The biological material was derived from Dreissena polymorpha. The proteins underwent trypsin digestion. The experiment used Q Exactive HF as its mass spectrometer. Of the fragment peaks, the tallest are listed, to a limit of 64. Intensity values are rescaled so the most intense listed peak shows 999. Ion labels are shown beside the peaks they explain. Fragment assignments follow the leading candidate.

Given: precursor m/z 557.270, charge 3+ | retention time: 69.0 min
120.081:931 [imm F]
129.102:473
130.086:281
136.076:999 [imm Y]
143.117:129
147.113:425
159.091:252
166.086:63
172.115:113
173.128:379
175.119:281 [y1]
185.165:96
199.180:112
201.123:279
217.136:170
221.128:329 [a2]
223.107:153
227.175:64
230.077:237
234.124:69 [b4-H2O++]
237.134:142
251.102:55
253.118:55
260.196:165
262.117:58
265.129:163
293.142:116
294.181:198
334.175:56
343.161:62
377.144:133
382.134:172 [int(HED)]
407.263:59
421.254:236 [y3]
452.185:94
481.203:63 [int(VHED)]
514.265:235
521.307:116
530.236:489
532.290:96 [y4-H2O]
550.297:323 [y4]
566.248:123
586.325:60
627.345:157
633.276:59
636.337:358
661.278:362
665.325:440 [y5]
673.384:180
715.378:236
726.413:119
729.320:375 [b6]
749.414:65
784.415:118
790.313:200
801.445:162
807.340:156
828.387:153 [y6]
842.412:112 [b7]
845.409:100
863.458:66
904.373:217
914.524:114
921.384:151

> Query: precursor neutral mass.
Applying (m/z − 1.00728) × 3 yields 1668.788 Da.

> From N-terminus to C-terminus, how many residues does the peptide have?
13 residues in total.

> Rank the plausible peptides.
1. TFVHEDIYDEFVR (fairly confident)
Likely also present: QFRDMENIDNFLK (3+, m/z 557.27): y1 147.113, y2 260.196, y3 407.263, y4 521.307, y5 636.337, y6 749.414, b6 807.340, y7 863.458, b7 921.384